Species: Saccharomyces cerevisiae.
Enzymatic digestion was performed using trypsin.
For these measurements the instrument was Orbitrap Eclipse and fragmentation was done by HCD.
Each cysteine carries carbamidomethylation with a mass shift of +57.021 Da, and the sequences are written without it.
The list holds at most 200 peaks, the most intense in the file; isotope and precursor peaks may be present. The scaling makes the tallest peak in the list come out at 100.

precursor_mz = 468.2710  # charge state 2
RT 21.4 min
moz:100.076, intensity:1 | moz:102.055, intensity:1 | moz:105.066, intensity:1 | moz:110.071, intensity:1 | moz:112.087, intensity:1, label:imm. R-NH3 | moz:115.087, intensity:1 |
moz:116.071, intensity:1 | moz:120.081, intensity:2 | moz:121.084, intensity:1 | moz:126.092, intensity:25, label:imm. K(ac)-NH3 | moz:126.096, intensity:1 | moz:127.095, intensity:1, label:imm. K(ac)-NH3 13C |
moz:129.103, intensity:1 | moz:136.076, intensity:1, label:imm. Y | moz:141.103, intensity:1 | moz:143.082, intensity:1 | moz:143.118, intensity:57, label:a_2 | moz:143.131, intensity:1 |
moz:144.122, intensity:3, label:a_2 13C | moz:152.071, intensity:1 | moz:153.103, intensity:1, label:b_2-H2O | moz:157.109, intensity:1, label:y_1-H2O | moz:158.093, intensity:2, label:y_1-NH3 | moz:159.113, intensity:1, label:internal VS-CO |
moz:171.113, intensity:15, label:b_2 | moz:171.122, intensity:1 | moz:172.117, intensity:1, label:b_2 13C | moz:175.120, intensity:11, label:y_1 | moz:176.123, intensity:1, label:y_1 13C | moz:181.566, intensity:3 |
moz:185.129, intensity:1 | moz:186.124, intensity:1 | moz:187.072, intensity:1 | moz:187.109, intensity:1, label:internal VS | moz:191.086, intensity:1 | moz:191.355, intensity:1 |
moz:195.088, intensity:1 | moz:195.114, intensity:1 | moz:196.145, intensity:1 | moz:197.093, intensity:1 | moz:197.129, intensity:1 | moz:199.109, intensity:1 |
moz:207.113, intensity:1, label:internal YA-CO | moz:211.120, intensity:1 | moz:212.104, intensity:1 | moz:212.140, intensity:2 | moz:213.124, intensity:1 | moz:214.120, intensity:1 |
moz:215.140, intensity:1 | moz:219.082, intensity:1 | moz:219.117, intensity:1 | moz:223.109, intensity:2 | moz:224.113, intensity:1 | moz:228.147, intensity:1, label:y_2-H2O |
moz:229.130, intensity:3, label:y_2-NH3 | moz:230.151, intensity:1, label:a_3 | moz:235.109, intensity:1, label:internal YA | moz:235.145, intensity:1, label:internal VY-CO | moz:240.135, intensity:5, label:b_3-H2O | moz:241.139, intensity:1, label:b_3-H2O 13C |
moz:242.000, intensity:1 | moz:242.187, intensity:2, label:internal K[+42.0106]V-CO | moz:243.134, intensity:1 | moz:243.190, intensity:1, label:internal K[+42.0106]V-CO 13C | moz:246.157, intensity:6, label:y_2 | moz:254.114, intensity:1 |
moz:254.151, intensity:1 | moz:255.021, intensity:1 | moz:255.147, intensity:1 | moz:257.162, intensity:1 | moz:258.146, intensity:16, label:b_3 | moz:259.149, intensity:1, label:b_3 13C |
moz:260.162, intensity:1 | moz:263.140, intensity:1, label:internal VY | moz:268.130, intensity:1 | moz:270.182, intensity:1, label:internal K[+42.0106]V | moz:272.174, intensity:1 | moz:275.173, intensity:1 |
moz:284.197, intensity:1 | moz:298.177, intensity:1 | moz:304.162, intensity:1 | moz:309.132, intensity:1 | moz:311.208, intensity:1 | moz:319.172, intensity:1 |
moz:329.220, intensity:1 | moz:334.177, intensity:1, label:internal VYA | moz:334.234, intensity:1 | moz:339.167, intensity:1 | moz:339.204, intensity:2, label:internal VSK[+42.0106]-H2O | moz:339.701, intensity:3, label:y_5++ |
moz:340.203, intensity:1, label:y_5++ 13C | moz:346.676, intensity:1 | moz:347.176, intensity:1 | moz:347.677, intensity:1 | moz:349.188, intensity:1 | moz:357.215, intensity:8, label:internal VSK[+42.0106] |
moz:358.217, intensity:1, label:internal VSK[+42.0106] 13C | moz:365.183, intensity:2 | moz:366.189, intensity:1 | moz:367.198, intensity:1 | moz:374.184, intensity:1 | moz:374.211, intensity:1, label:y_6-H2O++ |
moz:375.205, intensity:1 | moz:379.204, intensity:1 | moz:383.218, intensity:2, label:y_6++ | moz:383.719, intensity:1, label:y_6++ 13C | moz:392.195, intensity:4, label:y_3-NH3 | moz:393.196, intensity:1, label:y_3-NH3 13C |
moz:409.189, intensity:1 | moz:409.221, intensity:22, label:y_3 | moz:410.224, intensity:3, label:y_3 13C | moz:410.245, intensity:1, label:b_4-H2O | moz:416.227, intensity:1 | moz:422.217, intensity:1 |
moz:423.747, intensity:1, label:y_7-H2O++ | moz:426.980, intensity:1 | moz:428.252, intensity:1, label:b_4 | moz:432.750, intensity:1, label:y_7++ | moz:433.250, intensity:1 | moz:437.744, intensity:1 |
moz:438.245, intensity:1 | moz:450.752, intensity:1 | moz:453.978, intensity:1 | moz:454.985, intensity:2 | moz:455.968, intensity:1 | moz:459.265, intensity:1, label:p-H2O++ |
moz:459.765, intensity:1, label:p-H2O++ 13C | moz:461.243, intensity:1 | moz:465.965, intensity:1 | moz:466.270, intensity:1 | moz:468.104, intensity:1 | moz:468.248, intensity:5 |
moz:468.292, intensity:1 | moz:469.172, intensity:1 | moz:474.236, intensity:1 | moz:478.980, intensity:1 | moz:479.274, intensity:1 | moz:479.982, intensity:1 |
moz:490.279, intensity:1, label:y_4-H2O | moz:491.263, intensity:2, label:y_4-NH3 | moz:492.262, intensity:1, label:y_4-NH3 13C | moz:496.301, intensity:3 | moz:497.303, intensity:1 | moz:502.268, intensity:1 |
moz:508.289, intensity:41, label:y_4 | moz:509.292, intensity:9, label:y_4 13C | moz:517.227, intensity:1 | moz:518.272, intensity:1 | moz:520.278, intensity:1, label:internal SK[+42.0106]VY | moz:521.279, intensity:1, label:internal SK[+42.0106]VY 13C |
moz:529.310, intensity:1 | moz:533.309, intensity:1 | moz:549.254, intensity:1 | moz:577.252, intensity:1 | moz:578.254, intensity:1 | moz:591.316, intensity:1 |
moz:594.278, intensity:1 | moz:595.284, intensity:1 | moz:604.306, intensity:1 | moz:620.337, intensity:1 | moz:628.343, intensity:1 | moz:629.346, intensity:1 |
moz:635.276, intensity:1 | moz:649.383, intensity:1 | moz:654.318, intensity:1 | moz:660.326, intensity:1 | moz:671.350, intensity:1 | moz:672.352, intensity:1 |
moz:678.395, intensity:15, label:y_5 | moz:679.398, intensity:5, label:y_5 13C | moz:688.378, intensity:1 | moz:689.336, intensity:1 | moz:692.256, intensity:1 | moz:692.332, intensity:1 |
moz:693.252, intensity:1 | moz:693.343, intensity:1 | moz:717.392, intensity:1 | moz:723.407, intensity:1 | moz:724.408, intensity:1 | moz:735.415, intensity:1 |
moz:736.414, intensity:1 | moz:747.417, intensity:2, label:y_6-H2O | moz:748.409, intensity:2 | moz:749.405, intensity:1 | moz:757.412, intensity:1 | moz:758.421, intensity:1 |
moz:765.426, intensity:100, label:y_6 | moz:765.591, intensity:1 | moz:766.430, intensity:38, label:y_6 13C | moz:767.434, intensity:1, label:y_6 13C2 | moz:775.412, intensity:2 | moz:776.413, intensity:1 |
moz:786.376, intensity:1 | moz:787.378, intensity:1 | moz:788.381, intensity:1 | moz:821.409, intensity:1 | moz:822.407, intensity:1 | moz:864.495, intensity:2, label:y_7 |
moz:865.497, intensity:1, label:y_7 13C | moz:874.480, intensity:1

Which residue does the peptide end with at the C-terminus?
The residue is arginine (R).

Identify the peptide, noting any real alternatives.
AVSK[+42.0106]VYAR
Certainty: 0.99

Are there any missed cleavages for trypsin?
No.

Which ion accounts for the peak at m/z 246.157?
That peak, m/z 246.157, is y_2: the last 2 residues (AR), charge 1+.

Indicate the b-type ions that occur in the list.
b2, b3 and b4.

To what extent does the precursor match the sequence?
The m/z calculates to 468.2691, so the error is +4.1 ppm.